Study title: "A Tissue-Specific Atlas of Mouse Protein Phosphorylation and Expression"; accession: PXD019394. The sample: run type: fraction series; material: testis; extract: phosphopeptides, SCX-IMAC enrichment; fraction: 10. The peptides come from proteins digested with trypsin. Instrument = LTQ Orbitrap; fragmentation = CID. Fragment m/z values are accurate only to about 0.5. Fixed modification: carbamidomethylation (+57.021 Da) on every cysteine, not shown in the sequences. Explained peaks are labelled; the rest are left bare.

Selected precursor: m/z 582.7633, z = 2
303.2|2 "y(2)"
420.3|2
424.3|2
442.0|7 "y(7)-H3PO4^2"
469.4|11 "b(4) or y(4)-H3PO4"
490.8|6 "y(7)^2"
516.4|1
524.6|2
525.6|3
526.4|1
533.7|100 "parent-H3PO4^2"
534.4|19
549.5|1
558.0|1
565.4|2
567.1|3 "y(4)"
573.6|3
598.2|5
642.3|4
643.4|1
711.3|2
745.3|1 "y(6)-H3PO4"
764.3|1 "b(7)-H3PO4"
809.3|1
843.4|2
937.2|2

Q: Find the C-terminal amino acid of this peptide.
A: The residue is arginine (R).

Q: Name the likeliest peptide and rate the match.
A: LAHFEPS[+79.9663]QR [firm]